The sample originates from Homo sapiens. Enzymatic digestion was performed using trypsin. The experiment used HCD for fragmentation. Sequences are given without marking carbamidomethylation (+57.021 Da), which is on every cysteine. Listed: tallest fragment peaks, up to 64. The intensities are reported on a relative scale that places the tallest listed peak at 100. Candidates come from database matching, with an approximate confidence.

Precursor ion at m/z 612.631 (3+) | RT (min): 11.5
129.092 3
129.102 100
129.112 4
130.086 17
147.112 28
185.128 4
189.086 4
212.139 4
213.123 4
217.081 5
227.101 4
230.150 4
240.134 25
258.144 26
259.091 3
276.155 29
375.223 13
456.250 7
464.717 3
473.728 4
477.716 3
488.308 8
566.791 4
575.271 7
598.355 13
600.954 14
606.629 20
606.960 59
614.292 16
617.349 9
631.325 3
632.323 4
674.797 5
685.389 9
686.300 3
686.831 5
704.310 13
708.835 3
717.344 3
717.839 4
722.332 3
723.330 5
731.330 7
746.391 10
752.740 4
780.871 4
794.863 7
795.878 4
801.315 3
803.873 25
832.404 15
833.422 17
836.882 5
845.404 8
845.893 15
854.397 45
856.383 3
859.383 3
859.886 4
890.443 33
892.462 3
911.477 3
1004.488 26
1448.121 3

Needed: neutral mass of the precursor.
Applying (m/z − 1.00728) × 3 yields 1834.871 Da.

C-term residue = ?
The residue is lysine (K).

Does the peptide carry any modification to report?
Modifications to report: none.

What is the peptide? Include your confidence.
KTSEEEKNGSEELVEK
Estimated probability: 99%
Lower-ranked matches: none

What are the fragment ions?
147.112 y1; 276.155 y2; 375.223 y3; 488.308 y4; 617.349 y5; 746.391 y6; 833.422 y7; 890.443 y8; 1004.488 y9; 566.791 y10++; 803.873 y14++; 854.397 y15++; 230.150 b2; 575.271 b5; 704.310 b6; 832.404 b7; 473.728 b8++; 674.797 b12++; 731.330 b13++; 780.871 b14++; 129.102 y1-H2O; 130.086 y1-NH3; 258.144 y2-H2O; 686.831 y12-H2O++; 794.863 y14-H2O++; 845.893 y15-NH3++; 212.139 b2-H2O; 213.123 b2-NH3; 686.300 b6-H2O; 464.717 b8-H2O++; 722.332 b13-H2O++; 836.882 b15-NH3++; 606.629 precursor-H2O+++; 606.960 precursor-NH3+++; 189.086 int TS; 217.081 int SE; 259.091 int EE